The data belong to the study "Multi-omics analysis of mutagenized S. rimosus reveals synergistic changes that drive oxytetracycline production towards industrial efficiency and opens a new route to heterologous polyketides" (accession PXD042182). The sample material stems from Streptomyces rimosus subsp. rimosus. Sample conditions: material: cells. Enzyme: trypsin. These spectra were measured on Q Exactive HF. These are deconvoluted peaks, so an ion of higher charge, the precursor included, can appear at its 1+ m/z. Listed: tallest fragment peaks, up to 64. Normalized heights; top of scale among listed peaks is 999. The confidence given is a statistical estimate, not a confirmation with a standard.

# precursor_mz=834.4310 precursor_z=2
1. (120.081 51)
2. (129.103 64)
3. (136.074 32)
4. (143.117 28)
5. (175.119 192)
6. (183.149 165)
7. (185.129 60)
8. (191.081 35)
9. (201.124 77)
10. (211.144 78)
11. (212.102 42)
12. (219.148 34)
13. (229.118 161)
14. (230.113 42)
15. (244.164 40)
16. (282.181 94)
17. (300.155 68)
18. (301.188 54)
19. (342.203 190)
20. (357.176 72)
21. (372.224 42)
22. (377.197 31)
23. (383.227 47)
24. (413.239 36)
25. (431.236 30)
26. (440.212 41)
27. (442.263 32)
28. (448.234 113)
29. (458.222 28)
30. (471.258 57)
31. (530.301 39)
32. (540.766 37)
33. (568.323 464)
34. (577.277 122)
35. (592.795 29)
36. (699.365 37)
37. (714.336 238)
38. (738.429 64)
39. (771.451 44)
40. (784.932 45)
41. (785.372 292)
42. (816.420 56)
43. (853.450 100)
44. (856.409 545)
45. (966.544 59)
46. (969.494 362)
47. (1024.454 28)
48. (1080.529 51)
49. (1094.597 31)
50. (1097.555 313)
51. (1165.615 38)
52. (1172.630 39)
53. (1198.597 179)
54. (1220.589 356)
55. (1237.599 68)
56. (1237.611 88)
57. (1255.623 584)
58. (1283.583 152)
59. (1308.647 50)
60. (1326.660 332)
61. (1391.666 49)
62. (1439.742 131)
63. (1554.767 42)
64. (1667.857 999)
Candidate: LDLAGTQLAAHEAAMR (confident)
Molecular formula: C70H118N22O23S; Precursor mass error: +0.8 ppm; Explained intensity: 68%; Protein: Valine--tRNA ligase (valS, A0ABY3Z8G7); Precursor neutral mass: 1666.847 Da; Residues the ladder does not order: A14-M15
Fragment assignments:
  1667.857 parent
  1255.623 y12
  856.409 y8
  969.494 y9
  1326.660 y13
  1097.555 y10
  785.372 y7
  714.336 y6
  175.119 y1
  342.203 b3
  1198.597 y11
  229.118 b2
  1439.742 y14
  577.277 y5
  448.234 y4
  1237.611 y12-H2O
  201.124 a2
  357.176 internal DLAG
  300.155 internal DLA
  185.129 internal LA
  1080.529 y10-NH3
  1308.647 y13-H2O
  230.113 internal TQ
  1554.767 y15
  212.102 internal TQ-H2O
  699.365 b7
  540.766 y10-NH3++
  413.239 b4
  377.197 y3